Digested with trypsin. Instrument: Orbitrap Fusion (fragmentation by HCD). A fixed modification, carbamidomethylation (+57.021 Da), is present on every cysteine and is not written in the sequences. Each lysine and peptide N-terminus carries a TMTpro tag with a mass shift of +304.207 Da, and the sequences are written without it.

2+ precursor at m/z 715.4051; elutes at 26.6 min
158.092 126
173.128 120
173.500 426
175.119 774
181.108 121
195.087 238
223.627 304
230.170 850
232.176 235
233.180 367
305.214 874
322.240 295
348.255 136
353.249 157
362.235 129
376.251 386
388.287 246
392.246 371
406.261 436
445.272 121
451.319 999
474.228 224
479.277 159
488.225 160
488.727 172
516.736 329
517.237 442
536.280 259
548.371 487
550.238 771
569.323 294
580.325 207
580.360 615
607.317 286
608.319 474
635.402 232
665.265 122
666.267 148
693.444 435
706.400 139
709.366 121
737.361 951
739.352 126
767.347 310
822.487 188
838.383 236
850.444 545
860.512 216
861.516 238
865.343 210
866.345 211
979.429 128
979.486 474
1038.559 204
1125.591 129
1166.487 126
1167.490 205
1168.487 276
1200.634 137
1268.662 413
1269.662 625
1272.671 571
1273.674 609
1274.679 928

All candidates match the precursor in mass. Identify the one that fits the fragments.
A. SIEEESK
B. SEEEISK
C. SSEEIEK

C, SSEEIEK. A count of matched b and y ions gives 4 for A, 4 for B and 11 for C.

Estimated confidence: 0.85
Could also be: SSEELEK, 0.10
Fragment matches, assuming the first:
| m/z | ion |
|---|---|
| 451.319 | y1 |
| 580.360 | y2 |
| 693.444 | y3 |
| 822.487 | y4 |
| 1038.559 | y6 |
| 392.246 | b1 |
| 479.277 | b2 |
| 608.319 | b3 |
| 737.361 | b4 |
| 850.444 | b5 |
| 979.486 | b6 |
| 580.325 | a3 |
| 709.366 | a4 |
| 706.400 | precursor-H2O++ |
| 305.214 | intact tag |